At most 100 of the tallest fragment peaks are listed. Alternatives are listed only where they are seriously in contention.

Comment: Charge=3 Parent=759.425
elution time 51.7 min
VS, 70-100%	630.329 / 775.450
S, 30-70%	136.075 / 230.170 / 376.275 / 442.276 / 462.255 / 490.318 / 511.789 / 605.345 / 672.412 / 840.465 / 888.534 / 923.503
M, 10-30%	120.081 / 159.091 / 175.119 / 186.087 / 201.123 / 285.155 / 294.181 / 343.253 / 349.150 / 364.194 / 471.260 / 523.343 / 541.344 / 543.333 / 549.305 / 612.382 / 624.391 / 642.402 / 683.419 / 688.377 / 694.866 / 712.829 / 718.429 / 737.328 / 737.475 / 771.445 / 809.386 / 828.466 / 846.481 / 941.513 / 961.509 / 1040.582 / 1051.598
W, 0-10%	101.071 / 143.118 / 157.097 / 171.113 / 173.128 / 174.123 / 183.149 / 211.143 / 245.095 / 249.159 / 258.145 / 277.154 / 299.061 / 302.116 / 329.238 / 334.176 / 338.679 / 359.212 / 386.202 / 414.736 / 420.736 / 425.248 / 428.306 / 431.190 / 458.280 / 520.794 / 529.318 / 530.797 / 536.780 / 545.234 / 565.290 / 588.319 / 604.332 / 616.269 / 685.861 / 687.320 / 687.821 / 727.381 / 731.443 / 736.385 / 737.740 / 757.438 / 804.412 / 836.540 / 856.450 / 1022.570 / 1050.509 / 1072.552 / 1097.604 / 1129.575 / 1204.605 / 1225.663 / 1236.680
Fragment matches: 101.071 imm Q, 136.075 imm Y, 230.170 tag ion, 258.145 TVG internal, 285.155 VGQ internal, 334.176 YLG internal, 349.150 GQY internal, 359.212 b1+, 376.275 y1+, 386.202 TVGQ internal, 458.280 b2+, 490.318 y2+, 588.319 y3-NH3+, 605.345 y3+, 630.329 b4+, 718.429 y4+, 727.381 b5+, 757.438 y5-H2O+, 775.450 y5+, 840.465 b6+, 888.534 y6+, 923.503 b7-H2O+, 941.513 b7+, 1022.570 b8-H2O+, 1040.582 b8+, 1051.598 y7+, 1097.604 b9+, 1225.663 b10+, 1236.680 y9+
Leading candidate: (+229.16)-EVGDPLTVGQYLGLDNK(+229.16) (99%)
PTMs: a TMT 6/10/11-plex tag on the N-terminus and a TMT 6/10/11-plex tag on K17 | Cleavages seen: 15 of 16 | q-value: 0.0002 | Measured neutral mass: 2275.253 Da
Likely co-fragmented peptide: (+229.16)-VVDVEGPM(+15.99)GWDYAAVPLGR (3+), giving 175.119 y1+, 428.306 b2+, 442.276 y4+, 541.344 y5+, 543.333 b3+, 612.382 y6+, 642.402 b4+, 683.419 y7+, 771.445 b5+, 828.466 b6+, 846.481 y8+, 961.509 y9+, 1072.552 b8+, 1129.575 b9+, 1204.605 y11+

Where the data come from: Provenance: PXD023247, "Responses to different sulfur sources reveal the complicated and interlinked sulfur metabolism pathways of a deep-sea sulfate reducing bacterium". Sample from Oceanidesulfovibrio marinus. Sample details: run type: fraction series; strain: CS1; material: cells. The peptides come from proteins digested with trypsin. Instrument: Q Exactive Plus; fragmentation: HCD.